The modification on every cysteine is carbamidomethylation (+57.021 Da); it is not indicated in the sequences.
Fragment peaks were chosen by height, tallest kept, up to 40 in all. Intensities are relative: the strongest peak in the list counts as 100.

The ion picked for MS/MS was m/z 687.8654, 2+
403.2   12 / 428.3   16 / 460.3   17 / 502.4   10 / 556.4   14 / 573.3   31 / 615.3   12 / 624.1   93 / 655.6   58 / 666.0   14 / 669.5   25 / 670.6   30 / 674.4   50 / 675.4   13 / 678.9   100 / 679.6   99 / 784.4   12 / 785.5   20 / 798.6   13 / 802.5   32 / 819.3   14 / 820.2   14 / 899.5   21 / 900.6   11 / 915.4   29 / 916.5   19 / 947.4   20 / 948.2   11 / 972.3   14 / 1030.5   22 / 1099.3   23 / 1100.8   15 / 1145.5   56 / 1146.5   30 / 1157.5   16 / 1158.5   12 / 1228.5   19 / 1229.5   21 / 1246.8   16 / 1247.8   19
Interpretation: TKDDLQTAVNAAK [99%]
Mass error: +0.9 ppm
Cleavages seen: 9 of 12
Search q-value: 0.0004
Organism: Acetobacterium wieringae
Peak assignments:
403.2: y4
502.4: y5
674.4: y7
802.5: y8
915.4: y9
1030.5: y10
1145.5: y11
460.3: b4
1157.5: b11
1228.5: b12
556.4: b5-NH3 or y6-NH3
573.3: y6 or b5
784.4: b7-H2O or y8-H2O
678.9: parent-H2O^2
675.4: y7 M+1
916.5: y9 M+1
1146.5: y11 M+1
1158.5: b11 M+1

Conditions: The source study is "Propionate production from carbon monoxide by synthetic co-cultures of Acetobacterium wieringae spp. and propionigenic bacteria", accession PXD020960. The study covers Acetobacterium wieringae and Anaerotignum neopropionicum DSM 3847. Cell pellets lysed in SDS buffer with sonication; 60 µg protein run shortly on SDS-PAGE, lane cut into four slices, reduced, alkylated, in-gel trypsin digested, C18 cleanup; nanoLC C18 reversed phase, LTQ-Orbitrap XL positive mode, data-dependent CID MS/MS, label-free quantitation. Recorded for this sample: strain: Acetobacterium wieringae strain JM + Anaerotignum neopropionicum DSM 3847; material: cell pellet; treatment: carbon monoxide with 20 mM acetate; medium: basal medium with 1 mM formate, 0.1 g/L yeast extract, 20 mM acetate, CO/N2/CO2 (50:30:20) headspace; time: day 15; extract: SDS lysate, in-gel trypsin digest; fraction: gel slice 2. The peptides come from proteins digested with trypsin. The spectra were recorded with CID fragmentation. Fragment tolerance: 0.5 m/z.